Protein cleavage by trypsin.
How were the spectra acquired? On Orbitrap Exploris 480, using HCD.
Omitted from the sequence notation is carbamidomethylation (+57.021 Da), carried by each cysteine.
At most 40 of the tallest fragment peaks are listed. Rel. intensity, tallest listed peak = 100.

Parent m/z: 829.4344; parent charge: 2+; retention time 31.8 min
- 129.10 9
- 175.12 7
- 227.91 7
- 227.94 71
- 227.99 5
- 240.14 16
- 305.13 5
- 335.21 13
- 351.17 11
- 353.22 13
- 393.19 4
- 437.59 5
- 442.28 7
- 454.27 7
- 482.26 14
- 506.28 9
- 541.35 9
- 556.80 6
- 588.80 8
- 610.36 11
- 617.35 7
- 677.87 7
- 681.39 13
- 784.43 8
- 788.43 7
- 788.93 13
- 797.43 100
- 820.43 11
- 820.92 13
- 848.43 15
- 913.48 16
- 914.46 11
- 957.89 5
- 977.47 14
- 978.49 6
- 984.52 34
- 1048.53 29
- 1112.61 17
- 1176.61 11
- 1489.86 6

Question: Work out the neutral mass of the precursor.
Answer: It is 1656.854 Da, since (m/z − 1.00728) × 2 gives that value.

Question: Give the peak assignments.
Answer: y1 at 175.12; y3 at 393.19; y4 at 506.28; y7 at 848.43; y8 at 977.47; y10 at 1176.61; y10 2+ at 588.80; b2 at 240.14; b3 at 353.22; b4 at 482.26; b5 at 610.36; b6 at 681.39; y2-NH3 at 305.13; y4-CH4SO at 442.28; y5-CH4SO at 541.35; y7-CH4SO at 784.43; y8-CH4SO at 913.48; y9-CH4SO at 984.52; y10-CH4SO at 1112.61; b3-H2O at 335.21; a4 at 454.27; prec-CH4SO 2+ at 797.43; prec-H2O 2+ at 820.43; prec-NH3 2+ at 820.92

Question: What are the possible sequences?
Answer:
  (-17.03)-QKLEKAENEVLAM(+15.99)R: almost certain

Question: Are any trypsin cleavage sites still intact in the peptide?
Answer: Yes: after K2 and K5 (2 in all).

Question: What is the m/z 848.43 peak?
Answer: m/z 848.43 is assigned as y7, that is, the last 7 residues (NEVLAMR), charge 1+.

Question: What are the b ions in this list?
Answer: b2, b3, b4, b5 and b6.

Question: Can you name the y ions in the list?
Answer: y1, y3, y4, y7, y8 and y10.